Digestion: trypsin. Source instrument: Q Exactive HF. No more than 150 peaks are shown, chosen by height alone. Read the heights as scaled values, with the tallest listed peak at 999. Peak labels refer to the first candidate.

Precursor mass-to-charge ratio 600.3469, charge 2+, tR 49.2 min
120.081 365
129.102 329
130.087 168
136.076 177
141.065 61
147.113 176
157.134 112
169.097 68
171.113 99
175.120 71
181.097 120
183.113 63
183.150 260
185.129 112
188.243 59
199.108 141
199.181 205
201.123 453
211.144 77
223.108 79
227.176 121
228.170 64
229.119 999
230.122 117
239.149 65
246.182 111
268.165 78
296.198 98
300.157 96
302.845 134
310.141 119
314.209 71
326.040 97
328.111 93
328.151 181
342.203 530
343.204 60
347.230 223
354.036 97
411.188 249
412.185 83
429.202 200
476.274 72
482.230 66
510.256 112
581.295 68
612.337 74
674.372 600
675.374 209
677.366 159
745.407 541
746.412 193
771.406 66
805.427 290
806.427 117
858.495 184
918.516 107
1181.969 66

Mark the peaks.
mz,ion
129.102,y1-H2O+
130.087,y1-NH3+
147.113,y1+
157.134,internal LA-CO
169.097,internal AP
171.113,internal PT-CO
181.097,internal PT-H2O
185.129,internal LA
199.108,internal PT
199.181,internal LL-CO
201.123,a2+
227.176,internal LL
228.170,y2-H2O+
229.119,b2+
230.122,b2+ M+1
246.182,y2+
310.141,internal PTE-H2O
314.209,a3+
328.151,internal PTE
342.203,b3+
343.204,b3+ M+1
347.230,y3+
429.202,internal PTET
476.274,y4+
674.372,y6+
675.374,y6+ M+1
745.407,y7+
746.412,y7+ M+1
858.495,y8+

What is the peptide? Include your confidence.
IDLLAPTETVK
Assignment confidence: very strong, 99%

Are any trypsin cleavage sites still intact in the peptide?
Missed sites: 0.